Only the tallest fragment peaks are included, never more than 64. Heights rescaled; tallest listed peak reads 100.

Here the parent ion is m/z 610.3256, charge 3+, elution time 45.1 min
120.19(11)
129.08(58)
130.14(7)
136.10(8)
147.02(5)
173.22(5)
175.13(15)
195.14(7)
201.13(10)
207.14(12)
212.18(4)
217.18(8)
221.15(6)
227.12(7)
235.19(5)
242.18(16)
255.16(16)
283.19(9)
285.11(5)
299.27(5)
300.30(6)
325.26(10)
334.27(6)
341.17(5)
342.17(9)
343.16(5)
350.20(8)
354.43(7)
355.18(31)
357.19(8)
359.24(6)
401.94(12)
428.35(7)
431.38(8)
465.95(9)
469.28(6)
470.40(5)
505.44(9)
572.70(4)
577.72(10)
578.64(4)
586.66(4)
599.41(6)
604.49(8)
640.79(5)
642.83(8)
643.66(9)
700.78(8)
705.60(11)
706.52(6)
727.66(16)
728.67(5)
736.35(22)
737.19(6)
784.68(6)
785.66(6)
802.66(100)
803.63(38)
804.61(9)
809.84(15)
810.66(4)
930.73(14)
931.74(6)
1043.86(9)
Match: NPFAN[Deamidated]IQLKPTVTNDR (0.85); else NPFANIQ[Deamidated]LKPTVTNDR (0.10)
PTMs: deamidation on N5; Molecular formula: C80H129N23O26; Calculated mass: 1827.9479 Da; Mass error: +3.9 ppm; Backbone bonds with an ion: 9 of 15; Residues the ladder does not order: N1-P2, N5-I6, T11-V12, T13-R16
Annotated peaks under the best match: 120.19 immonium F, 212.18 b2, 359.24 b3, 401.94 y7++, 465.95 y8++, 505.44 y4, 577.72 y10-H2O++, 586.66 y10++, 700.78 y12++, 705.60 y6, 706.52 y6 isotope, 736.35 y13++, 784.68 y7-H2O, 802.66 y7, 803.63 y7 isotope, 809.84 y14++, 930.73 y8, 931.74 y8 isotope, 1043.86 y9

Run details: The sample analysed here came from Sus scrofa domesticus. Proteolysis: trypsin. Measured on Orbitrap Fusion (HCD). Low-resolution MS/MS; allow 0.5 m/z on fragment masses.